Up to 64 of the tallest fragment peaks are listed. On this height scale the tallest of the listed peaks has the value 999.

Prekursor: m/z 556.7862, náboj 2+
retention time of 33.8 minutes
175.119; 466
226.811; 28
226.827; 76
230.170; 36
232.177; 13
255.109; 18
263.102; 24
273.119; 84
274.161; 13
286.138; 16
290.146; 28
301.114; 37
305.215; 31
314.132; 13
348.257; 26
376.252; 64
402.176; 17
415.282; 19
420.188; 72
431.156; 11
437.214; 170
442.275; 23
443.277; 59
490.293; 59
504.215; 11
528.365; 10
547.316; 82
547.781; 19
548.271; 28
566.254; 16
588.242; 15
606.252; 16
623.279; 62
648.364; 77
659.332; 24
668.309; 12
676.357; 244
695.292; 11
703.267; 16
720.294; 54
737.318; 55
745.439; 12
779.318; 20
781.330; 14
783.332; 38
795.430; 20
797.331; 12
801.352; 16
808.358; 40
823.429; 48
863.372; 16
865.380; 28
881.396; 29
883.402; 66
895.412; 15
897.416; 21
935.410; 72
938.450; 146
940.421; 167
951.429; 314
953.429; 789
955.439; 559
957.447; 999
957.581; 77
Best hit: [TMTpro]-ANGEFDR [99%]
Calculated mass: 1111.5583 Da | Precursor error: -0.4 ppm | Cleavages seen: 6 of 6 | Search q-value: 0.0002 | Observed mass: 1111.558 Da | Order not shown by the fragments: none
Peak identities:
175.119,y1+
290.146,y2+
437.214,y3+
566.254,y4+
623.279,y5+
737.318,y6+
376.252,b1+
490.293,b2+
547.316,b3+
676.357,b4+
823.429,b5+
938.450,b6+
273.119,y2-NH3+
420.188,y3-NH3+
606.252,y5-NH3+
720.294,y6-NH3+
659.332,b4-NH3+
348.257,a1+
648.364,a4+
795.430,a5+
547.781,precursor-H2O++
548.271,precursor-NH3++
301.114,int. NGE
305.215,whole tag

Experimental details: enzyme=trypsin. Mass spectrometer: Orbitrap Fusion Lumos.